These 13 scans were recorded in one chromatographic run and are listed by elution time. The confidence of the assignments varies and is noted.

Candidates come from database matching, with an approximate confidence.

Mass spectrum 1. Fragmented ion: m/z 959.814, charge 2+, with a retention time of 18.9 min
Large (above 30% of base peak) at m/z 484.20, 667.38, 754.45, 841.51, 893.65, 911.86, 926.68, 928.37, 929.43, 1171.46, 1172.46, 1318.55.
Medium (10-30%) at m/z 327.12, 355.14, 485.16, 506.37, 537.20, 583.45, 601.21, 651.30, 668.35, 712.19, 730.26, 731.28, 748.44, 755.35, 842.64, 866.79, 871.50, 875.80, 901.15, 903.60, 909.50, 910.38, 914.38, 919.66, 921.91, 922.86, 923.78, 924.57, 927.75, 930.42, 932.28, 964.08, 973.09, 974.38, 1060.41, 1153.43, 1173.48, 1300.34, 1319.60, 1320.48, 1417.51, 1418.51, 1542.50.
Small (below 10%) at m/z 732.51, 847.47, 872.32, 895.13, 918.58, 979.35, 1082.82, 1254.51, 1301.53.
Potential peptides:
#1 EY[+79.9663]EVM[+15.9949]Y[+79.9663]SSSC[+58.0055]ETTR: strong, 90%
Protein match: La-related protein 4 (LARP4, Q71RC2); Location: 67-80; Species: Homo sapiens
Peak identities: y4 = 506.37, y5 +C[+58.0055] = 667.38, y6 +S = 754.45, y7 +S = 841.51, y8 +S = 928.37, y9 +Y[+79.9663] = 1171.46, y10 +M[+15.9949] = 1318.55, y11 +V = 1417.51, b4 = 601.21, b5 +M[+15.9949] = 748.44, b11 = 1542.50, y8-H2O = 910.38, y9-H2O = 1153.43, b2-H2O = 355.14, b3-H2O = 484.20, b5-H2O = 730.26, b7-H2O = 1060.41, b3-H2O isotope = 485.16, y5 isotope = 668.35, b5-H2O isotope = 731.28, y6 isotope = 755.35, y7 isotope = 842.64, y8 isotope = 929.43, y9 isotope = 1172.46, y10 isotope = 1319.60, y11 isotope = 1418.51

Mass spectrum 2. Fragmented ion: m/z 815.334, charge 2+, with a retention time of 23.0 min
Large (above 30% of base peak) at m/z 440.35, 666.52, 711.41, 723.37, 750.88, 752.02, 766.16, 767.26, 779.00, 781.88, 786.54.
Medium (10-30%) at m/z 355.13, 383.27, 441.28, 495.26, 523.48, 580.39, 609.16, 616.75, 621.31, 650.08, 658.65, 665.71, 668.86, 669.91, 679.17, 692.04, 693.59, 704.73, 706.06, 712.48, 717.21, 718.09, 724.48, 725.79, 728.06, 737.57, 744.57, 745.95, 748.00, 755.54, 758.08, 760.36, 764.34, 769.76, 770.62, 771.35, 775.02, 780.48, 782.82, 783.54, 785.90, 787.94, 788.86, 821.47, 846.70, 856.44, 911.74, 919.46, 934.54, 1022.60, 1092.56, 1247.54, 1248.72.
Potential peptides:
#1 SNT(ph)PESIAET(ph)PPAR: weak, 55%
#2 S(ph)NTPESIAET(ph)PPAR: weak, 40%
Positional isomers that this scan does not fully resolve.
Protein match: Insulin receptor substrate 2 (IRS2, Q9Y4H2); Location: 518-531; Species: Homo sapiens
Peak identities under the best match: y4 = 440.35, y5 +T(ph) = 621.31, y7 +AE = 821.47, y8 +I = 934.54, y11 +PES = 1247.54, b3 +SNT(ph) = 383.27, b5 +PE = 609.16, y5-H3PO4 = 523.48, y7-H3PO4 = 723.37, b6-NH3 = 679.17, b7-H3PO4 = 711.41, b10-H3PO4 = 1092.56, a3 = 355.13, precursor-H3PO4^2 = 766.16, y4 isotope = 441.28, b7-H3PO4 isotope = 712.48, y7-H3PO4 isotope = 724.48, y11 isotope = 1248.72

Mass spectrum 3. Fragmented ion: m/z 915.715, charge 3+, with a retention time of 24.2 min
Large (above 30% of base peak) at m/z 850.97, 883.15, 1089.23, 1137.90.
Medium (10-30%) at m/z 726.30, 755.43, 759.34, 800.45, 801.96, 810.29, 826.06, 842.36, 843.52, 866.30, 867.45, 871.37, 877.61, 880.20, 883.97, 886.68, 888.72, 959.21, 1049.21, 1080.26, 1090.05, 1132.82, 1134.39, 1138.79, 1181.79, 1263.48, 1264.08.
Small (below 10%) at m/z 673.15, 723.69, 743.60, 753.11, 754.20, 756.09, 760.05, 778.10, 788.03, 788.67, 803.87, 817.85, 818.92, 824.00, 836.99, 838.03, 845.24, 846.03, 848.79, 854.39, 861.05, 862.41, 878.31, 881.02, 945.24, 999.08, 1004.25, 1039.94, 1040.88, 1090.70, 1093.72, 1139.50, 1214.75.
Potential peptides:
#1 GYYSPYSVSGS(ph)GSTAGS(ph)RTGSRTGSR: very weak, 15%
#2 GYYSPYSVSGS(ph)GSTAGSRTGSRTGS(ph)R: very weak, 10%
#3 GYYSPYSVSGS(ph)GSTAGSRTGS(ph)RTGSR: very weak, 10%
#4 GYYSPYSVSGS(ph)GS(ph)TAGSRTGSRTGSR: very weak, 5%
Positional isomers that this scan does not fully resolve.
Peak identities under the best match: y17^2 = 871.37, y22^2 = 1137.90, y23^2 +S = 1181.79, b22-H3PO4^3 = 743.60, y15^2 or y22^3 = 759.34, y22-H3PO4^2 or y21^2 = 1089.23, precursor-H3PO4^3 = 883.15

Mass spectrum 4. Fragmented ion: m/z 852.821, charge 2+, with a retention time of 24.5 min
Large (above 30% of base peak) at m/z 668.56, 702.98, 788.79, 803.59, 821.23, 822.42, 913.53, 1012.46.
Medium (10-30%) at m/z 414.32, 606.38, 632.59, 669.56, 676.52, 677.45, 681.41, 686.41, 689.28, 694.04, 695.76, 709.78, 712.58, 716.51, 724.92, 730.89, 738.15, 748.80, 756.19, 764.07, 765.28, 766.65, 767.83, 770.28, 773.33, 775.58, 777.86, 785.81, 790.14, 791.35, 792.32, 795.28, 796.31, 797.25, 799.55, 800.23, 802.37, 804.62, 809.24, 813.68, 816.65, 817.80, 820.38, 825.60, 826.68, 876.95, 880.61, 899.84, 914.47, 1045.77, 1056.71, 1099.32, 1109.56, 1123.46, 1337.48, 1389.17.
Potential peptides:
#1 TTS(ph)PPEVSGYSY(ph)EK: moderate, 65%
#2 TTS(ph)PPEVSGYS(ph)YEK: very weak, 15%
#3 TTS(ph)PPEVSGY(ph)SYEK: very weak, 5%
Positional isomers that this scan does not fully resolve.
Peak identities under the best match: y4 = 606.38, y6 +GY = 826.68, y7 +S = 913.53, y8 +V = 1012.46, y11^2 +PPE = 668.56, b7 = 792.32, y12-H3PO4^2 = 702.98, precursor-H3PO4^2 = 803.59, y7 isotope = 914.47

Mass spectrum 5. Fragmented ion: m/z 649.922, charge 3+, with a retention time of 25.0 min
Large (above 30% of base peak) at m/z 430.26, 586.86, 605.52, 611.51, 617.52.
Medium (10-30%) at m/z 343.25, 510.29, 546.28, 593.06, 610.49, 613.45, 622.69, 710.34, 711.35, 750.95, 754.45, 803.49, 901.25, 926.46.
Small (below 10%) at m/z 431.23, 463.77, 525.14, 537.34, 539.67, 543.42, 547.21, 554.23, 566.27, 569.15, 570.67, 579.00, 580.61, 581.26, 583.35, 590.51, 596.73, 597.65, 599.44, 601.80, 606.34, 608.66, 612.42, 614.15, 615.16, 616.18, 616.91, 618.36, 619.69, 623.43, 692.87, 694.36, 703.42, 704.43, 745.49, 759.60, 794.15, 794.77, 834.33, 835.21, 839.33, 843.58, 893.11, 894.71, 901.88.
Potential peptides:
#1 RDYTGC[+58.0055]S[+79.9663]TSESLS[+79.9663]PVK: very weak, 25%
#2 RDYTGC[+58.0055]ST[+79.9663]SESLS[+79.9663]PVK: very weak, 20%
#3 RDYTGC[+58.0055]STS[+79.9663]ESLS[+79.9663]PVK: very weak, 10%
#4 RDYT[+79.9663]GC[+58.0055]STSESLS[+79.9663]PVK: very weak, 5%
Positional isomers that this scan does not fully resolve.
Peak identities under the best match: y3 +PVK = 343.25, y4 +S[+79.9663] = 510.29, y5 +L = 623.43, y6 +S = 710.34, y8 +SE = 926.46, y8^2 = 463.77, y10^2 +S[+79.9663]T = 597.65, b10^2 = 619.69, b13^2 +SLS[+79.9663] = 803.49, b15^2 +PV = 901.25, b9-H2O^2 = 546.28, b10-H3PO4^2 = 570.67, b13-H3PO4^2 or b6 = 754.45, precursor-H3PO4^3 = 617.52, y6 isotope = 711.35

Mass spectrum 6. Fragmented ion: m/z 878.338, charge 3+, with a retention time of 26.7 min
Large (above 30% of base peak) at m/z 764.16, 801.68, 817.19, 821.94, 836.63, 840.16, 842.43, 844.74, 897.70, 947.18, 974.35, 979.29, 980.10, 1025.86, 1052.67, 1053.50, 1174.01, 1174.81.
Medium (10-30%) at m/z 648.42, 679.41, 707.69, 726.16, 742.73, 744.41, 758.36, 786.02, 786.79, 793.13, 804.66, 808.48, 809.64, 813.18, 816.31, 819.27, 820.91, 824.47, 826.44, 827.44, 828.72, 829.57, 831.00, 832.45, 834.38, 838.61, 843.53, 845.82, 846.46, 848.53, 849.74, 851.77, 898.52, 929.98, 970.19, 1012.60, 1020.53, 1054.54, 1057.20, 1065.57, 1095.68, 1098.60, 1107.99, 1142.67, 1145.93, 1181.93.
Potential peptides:
#1 DGGGGGEFY[+79.9663]GYM[+15.9949]TM[+15.9949]DRPLSHC[+58.0055]GR: weak, 60%
#2 DGGGGGEFYGY[+79.9663]M[+15.9949]TM[+15.9949]DRPLSHC[+58.0055]GR: very weak, 15%
#3 DGGGGGEFYGYM[+15.9949]TM[+15.9949]DRPLS[+79.9663]HC[+58.0055]GR: very weak, 10%
Positional isomers that this scan does not fully resolve.
Protein match: Insulin receptor substrate 2 (IRS2, Q9Y4H2); Location: 532-554; Species: Homo sapiens
Peak identities under the best match: y7 = 827.44, y9 +DR = 1098.60, y15^2 = 979.29, y18^3 +GEF = 764.16, y19^2 +G = 1174.01, y22^3 +GGG = 840.16, y16^2 or b19^2 = 1052.67

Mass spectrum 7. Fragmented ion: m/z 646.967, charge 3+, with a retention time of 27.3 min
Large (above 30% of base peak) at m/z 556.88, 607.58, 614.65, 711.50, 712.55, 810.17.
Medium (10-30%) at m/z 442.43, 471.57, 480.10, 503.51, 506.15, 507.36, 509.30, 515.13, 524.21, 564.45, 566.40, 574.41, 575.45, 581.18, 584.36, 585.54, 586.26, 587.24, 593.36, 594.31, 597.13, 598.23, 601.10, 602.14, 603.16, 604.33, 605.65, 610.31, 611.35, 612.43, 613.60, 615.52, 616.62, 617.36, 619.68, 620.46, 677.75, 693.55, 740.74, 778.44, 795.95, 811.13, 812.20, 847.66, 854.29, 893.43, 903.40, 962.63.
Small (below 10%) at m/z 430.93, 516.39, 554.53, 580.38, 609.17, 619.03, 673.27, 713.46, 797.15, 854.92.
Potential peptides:
#1 RM(ox)SDPPLS(ph)TM(ox)PTAPGLR: moderate, 65%
#2 RM(ox)SDPPLST(ph)M(ox)PTAPGLR: very weak, 20%
#3 RM(ox)S(ph)DPPLSTM(ox)PTAPGLR: very weak, 10%
Positional isomers that this scan does not fully resolve.
Protein match: SH3 domain-binding protein 2 (SH3BP2, P78314); Location: 276-292; Species: Homo sapiens
Peak identities under the best match: y4 = 442.43, y7 +PTA = 711.50, b4 = 506.15, precursor-H3PO4^3 = 614.65, y7 isotope = 712.55

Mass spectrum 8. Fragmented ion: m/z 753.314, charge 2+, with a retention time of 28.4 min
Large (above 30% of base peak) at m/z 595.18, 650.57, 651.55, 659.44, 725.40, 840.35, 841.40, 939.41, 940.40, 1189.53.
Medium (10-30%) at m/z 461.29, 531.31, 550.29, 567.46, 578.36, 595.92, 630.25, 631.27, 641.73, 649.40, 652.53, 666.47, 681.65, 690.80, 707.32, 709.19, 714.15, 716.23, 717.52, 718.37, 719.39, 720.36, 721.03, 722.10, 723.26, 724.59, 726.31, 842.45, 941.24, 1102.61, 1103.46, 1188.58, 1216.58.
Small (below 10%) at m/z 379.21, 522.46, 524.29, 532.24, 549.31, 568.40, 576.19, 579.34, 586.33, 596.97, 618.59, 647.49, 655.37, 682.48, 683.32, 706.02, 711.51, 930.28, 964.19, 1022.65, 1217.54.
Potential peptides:
#1 STTNYVDFY(ph)STK: strong, 85%
#2 STTNYVDFYS(ph)TK: very weak, 10%
Positional isomers that this scan does not fully resolve.
Elemental formula: C64H93N14O26P; Protein match: Plakophilin-4 (PKP4, Q99569); Location: 1164-1175; Species: Homo sapiens
Peak identities under the best match: y4 = 578.36, y5 +F = 725.40, y6 +D = 840.35, y7 +V = 939.41, y8 +Y = 1102.61, y9 +N = 1216.58, y10^2 +T = 659.44, b5 = 567.46, b6 +V = 666.47, y5-H2O = 707.32, y10-H2O^2 = 650.57, b5-H2O = 549.31, b5-NH3 = 550.29, b6-NH3 = 649.40, b5 isotope = 568.40, y4 isotope = 579.34, y6 isotope = 841.40, y7 isotope = 940.40, y8 isotope = 1103.46, y9 isotope = 1217.54

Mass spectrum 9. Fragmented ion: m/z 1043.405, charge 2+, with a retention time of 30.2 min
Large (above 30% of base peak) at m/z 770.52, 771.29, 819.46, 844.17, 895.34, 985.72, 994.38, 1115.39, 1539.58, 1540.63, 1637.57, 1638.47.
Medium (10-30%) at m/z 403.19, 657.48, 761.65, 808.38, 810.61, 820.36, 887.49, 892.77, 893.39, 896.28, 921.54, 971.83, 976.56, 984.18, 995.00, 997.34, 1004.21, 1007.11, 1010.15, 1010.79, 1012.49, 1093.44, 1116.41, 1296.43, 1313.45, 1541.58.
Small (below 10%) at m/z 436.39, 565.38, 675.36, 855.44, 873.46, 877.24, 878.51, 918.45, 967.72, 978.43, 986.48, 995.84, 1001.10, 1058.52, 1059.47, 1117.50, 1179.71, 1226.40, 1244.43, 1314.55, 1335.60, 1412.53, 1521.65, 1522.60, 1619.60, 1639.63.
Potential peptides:
#1 ITSFPES(ph)EGYSY(ph)ETSTK: strong, 95%
Elemental formula: C85H126N18O39P2; Protein match: Microtubule-associated protein 1B (MAP1B, P46821); Location: 2014-2030; Species: Homo sapiens
Peak identities: y4 = 436.39, y5 +E = 565.38, y6 +Y(ph) = 808.38, y7 +S = 895.34, y8 +Y = 1058.52, y9 +G = 1115.39, y10 +E = 1244.43, y13 +PES(ph) = 1637.57, y13^2 = 819.46, y14^2 +F = 892.77, b6 = 675.36, b12 = 1521.65, y7-H2O = 877.24, y10-H2O = 1226.40, y11-H3PO4 = 1313.45, y13-H3PO4 = 1539.58, y13-H2O = 1619.60, y14-H3PO4^2 = 844.17, y15-H3PO4^2 = 887.49, b8-H3PO4 = 873.46, b10-H3PO4 = 1093.44, y11-H3PO4^2 or b6-H2O = 657.48, y13-H3PO4^2 or y12^2 = 770.52, precursor-H3PO4^2 = 994.38, y7 isotope = 896.28, y9 isotope = 1116.41, y11-H3PO4 isotope = 1314.55, y13 isotope = 1638.47

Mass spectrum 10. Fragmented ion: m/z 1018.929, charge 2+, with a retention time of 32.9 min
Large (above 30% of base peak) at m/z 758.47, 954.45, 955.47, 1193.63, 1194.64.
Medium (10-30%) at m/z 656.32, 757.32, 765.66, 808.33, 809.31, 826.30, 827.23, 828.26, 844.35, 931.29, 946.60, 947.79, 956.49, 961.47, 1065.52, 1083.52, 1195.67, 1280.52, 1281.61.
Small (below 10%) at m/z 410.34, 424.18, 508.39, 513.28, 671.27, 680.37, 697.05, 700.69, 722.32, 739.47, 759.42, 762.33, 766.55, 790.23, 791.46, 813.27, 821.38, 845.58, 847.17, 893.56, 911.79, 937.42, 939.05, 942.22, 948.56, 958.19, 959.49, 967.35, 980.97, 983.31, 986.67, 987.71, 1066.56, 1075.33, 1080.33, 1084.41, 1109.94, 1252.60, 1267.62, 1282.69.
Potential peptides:
#1 (pyro)-QSY(ph)VDTSPAAPVSYADM(ox)R: strong, 85%
Elemental formula: C84H126N21O34PS; Protein match: Insulin receptor substrate 1 (IRS1, P35568); Location: 999-1016; Species: Homo sapiens
Peak identities: y4 = 508.39, y5 +Y = 671.27, y6 +S = 758.47, y8 +PV = 954.45, y11 +PAA = 1193.63, y12 +S = 1280.52, b5 = 656.32, b6 +T = 757.32, b7 +S = 844.35, b10 +PAA = 1083.52, y8-NH3 = 937.42, b3-H2O = 424.18, b6-H2O = 739.47, b7-H2O = 826.30, b10-H2O = 1065.52, y6 isotope = 759.42, y8 isotope = 955.47, b10 isotope = 1084.41, y11 isotope = 1194.64, y12 isotope = 1281.61

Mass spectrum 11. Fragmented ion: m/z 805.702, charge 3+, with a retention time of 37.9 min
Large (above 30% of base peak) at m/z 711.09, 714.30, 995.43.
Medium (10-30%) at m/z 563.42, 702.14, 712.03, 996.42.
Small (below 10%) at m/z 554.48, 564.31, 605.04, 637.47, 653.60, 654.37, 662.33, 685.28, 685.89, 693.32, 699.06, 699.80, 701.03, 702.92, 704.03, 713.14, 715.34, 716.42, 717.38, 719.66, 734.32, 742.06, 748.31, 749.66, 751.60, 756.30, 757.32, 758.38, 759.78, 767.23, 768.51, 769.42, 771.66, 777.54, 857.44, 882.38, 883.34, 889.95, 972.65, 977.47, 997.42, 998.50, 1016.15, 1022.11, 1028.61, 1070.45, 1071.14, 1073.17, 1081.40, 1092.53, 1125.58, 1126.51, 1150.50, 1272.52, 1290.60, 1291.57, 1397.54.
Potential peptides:
#1 HVSISY(ph)DIPPTPGNTY(ph)QIPR: strong, 85%
Elemental formula: C102H157N27O37P2; Protein match: GRB2-associated-binding protein 1 (GAB1, Q13480); Location: 302-321; Species: Homo sapiens
Peak identities: y5 = 756.30, y6 +T = 857.44, y8 +GN = 1028.61, y9 +P = 1125.58, y9^2 = 563.42, y12^2 +PPT = 711.09, b6 = 767.23, b7 +D = 882.38, b8 +I = 995.43, b9 +P = 1092.53, b11 +PT = 1290.60, y12-H2O^2 = 702.14, b8-H2O = 977.47, b12-H2O^2 = 685.28, b13-H2O^2 or b13-NH3^2 = 714.30, b7 isotope = 883.34, b8 isotope = 996.42, y9 isotope = 1126.51, b11 isotope = 1291.57

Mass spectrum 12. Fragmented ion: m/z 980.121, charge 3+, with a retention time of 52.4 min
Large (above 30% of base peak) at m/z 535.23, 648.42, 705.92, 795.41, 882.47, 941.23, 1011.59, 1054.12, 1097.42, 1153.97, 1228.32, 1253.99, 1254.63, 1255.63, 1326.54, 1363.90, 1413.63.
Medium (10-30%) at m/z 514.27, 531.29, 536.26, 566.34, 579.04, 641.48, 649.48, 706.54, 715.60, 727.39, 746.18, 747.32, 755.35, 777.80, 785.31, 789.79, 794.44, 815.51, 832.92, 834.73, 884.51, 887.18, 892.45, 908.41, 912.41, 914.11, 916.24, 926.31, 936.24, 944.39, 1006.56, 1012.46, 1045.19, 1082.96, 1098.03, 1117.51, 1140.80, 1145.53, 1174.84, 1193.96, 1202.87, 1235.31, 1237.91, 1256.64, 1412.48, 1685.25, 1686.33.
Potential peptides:
#1 VLS(ph)PLRSPPLIGSESAY(ph)ESFLSADDK: weak, 60%
#2 VLSPLRS(ph)PPLIGSESAY(ph)ESFLSADDK: very weak, 25%
Positional isomers that this scan does not fully resolve.
Protein match: Microtubule-associated protein 1B (MAP1B, P46821); Location: 1394-1419; Species: Homo sapiens
Peak identities under the best match: y5 = 535.23, y6 +L = 648.42, y7 +F = 795.41, y8 +S = 882.47, y9 +E = 1011.59, y10 +Y(ph) = 1254.63, y12 +SA = 1412.48, y24^2 = 1363.90, b9^2 = 514.27, b10 +L = 1140.80, b11 +I = 1253.99, b21^2 = 1202.87, b21-H3PO4^2 = 1153.97, y20^2 or b20-H3PO4^2 = 1097.42, y5 isotope = 536.26, y6 isotope = 649.48, y9 isotope = 1012.46, y10 isotope = 1255.63

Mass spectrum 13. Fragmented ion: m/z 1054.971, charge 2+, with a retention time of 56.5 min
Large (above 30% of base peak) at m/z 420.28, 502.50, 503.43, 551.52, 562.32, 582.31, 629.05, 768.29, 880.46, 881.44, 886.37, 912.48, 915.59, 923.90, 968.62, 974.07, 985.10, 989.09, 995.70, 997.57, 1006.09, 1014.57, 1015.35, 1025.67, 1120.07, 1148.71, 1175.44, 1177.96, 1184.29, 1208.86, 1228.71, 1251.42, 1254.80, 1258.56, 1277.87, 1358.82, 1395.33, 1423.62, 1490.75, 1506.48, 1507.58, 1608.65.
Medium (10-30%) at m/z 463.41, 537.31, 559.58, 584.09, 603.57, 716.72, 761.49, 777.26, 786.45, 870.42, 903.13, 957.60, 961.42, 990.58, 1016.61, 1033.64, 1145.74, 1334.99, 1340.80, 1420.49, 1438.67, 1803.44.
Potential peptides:
#1 (ac)-M(ox)DNYADLSDT(ph)ELTTLLR: weak, 60%
#2 (ac)-M(ox)DNYADLS(ph)DTELTTLLR: very weak, 25%
Positional isomers that this scan does not fully resolve.
Protein match: Emerin (EMD, P50402); Location: 1-17; Species: Homo sapiens
Peak identities under the best match: y4 = 502.50, y5 +T = 603.57, y6 +L = 716.72, y10 = 1228.71, y15^2 = 903.13, b4 = 582.31, b6 +AD = 768.29, b7 +L = 881.44, b8 +S = 968.62, b12 = 1506.48, y12-H3PO4 = 1358.82, y12-H2O = 1438.67, precursor-H3PO4^2 = 1006.09, b12 isotope = 1507.58

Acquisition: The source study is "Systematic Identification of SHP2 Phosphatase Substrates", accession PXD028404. organism=Homo sapiens. The study identifies direct substrates of the tyrosine phosphatase SHP2 (PTPN11) by combining three phosphoproteomic experiments in SHP2-knockout HEK293 cells re-expressing wild-type or substrate-trapping (C459S/D425A) SHP2 after EGF stimulation. The experiments are pull-down of the trapping mutant complex, global phosphotyrosine profiling, and an in vitro dephosphorylation assay of vanadate-released trapped substrates. DOK1 pull-downs were used for validation. EGF-stimulated HEK293 cells; tryptic digestion; phosphopeptides enriched by PolyMAC after immunoprecipitation, or by PT66 pY antibody plus PolyMAC for global analysis; LC-MS/MS on LTQ Orbitrap Velos; Proteome Discoverer 2.2. Sample details: strain: HEK293 SHP2 knockout; material: cells; genotype: SHP2 C459S/D425A substrate-trapping mutant; treatment: EGF; extract: SHP2 substrate-trap immunoprecipitation, PolyMAC phosphopeptide enrichment. The protease used was trypsin. MS/MS on LTQ Orbitrap Velos, fragmentation by CID. Low-resolution MS/MS; allow 0.5 m/z on fragment masses.